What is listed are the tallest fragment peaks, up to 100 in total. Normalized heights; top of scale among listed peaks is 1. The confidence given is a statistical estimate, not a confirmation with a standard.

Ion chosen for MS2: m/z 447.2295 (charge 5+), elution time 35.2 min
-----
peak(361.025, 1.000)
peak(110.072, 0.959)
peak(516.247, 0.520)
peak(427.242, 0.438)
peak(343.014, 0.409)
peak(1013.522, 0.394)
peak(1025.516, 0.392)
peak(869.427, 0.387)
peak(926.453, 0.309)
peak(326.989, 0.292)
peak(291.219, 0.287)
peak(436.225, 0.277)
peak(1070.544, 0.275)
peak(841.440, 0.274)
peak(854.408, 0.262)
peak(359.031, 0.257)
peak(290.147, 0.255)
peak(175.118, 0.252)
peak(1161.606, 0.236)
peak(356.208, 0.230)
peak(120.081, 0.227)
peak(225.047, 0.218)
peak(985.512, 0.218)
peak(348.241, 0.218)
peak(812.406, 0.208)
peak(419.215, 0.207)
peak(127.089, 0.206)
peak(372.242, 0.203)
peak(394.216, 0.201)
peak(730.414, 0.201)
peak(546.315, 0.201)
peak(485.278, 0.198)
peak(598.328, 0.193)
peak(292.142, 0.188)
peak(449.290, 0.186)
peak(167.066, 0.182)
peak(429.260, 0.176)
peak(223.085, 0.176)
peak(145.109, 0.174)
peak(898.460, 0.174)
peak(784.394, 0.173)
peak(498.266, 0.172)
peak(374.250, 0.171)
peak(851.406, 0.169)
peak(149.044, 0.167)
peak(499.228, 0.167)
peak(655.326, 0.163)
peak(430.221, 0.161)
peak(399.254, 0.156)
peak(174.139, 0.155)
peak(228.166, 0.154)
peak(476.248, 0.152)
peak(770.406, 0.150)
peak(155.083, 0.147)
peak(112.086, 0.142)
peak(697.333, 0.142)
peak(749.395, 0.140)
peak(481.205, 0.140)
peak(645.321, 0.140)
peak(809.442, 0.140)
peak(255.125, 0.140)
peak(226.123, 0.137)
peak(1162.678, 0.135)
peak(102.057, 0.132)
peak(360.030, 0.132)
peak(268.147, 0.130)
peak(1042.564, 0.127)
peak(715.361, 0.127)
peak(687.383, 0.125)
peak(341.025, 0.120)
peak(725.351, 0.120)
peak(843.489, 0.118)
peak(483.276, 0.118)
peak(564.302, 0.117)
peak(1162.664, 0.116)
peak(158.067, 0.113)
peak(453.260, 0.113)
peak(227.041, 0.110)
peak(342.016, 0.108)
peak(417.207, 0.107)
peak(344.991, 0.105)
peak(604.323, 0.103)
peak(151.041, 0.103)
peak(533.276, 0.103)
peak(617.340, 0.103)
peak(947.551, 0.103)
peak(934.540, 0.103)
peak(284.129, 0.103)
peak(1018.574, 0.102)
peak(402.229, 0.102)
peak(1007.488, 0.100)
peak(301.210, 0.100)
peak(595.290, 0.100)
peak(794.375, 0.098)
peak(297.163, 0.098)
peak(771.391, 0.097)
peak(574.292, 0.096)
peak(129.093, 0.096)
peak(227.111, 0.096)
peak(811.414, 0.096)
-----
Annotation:
| m/z | ion |
|---|---|
| 110.072 | imm. H |
| 112.086 | imm. R-NH3 |
| 120.081 | imm. F |
| 145.109 | whole tag |
| 174.139 | a1 |
| 175.118 | y1 |
| 290.147 | y2 |
| 292.142 | int(HGP) |
| 356.208 | b3 |
| 394.216 | b7 2+ |
| 427.242 | b4 |
| 436.225 | y7 2+ |
| 453.260 | int(PAQR) |
| 498.266 | b9-H2O 2+ |
| 516.247 | y4 |
| 645.321 | y18 3+ |
| 655.326 | y5-NH3 |
| 730.414 | b6 |
| 770.406 | b7-NH3 |
| 854.408 | y7-NH3 |
| 898.460 | b17-H2O 2+ |
| 1007.488 | y9-H2O |
| 1013.522 | b9 |
| 1025.516 | y9 |
| 1042.564 | a10 |
| 1070.544 | b10 |
Interpretation: [iTRAQ4plex]-GPGAFRGPEGHGPAQRPEDR, 99%
Mods: an iTRAQ 4-plex tag on the N-terminus | Molecular formula: C92[13C]3H146N33[15N]O29 | Error: +2.0 ppm | Bond coverage: 12 of 19 | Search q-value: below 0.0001 | Species: Acidithiobacillus ferrooxidans | Neutral mass: 2231.111 Da

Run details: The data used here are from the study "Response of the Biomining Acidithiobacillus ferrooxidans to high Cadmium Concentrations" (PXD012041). Sample from Acidithiobacillus ferrooxidans ATCC 53993. Cells washed, sonicated; proteins precipitated, reduced (TCEP), alkylated (MMTS), trypsin-digested, iTRAQ 4-plex labelled (114 control, 115 adapted 100 mM CdSO4, 116 75 mM CdSO4 shock), pooled; nanoLC C18 250 min gradient, TripleTOF 5600 IDA. Sample conditions: strain: ATCC 53993; material: cells; itraq mix: control (114), adapted to 100 mM CdSO4 (115), 60 min shock in 75 mM CdSO4 (116). Enzymatic digestion was performed using trypsin. The peptides were measured on TripleTOF 5600.